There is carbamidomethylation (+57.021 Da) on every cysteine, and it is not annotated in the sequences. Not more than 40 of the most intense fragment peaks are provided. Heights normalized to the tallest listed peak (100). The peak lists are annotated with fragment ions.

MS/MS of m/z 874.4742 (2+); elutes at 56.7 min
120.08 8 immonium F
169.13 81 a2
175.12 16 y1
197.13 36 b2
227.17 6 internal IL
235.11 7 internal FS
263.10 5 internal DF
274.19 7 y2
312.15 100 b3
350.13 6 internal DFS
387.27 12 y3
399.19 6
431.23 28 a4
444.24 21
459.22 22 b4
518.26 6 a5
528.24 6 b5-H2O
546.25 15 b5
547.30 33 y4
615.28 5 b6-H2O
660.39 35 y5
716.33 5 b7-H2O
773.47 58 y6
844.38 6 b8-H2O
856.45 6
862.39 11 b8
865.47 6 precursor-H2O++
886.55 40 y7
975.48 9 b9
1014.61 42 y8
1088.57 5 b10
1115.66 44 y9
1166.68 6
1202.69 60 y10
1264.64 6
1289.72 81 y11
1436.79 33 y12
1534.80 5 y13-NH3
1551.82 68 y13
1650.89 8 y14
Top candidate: PVDFSSTQILLCLVR
Match probability: 0.99
PTMs: only the fixed ones; Formula: C78H130N20O23S; Calculated mass: 1746.9338 Da; Share of listed intensity explained: 95%; Cleavages seen: 14 of 14; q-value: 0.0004; Cleavage: one end was not made by the enzyme

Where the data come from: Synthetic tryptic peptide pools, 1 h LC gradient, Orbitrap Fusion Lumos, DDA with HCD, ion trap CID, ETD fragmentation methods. Sample details: run type: standard; material: synthetic tryptic peptide pool. Method used for fragmentation: HCD. Sample: chemically synthesised peptides.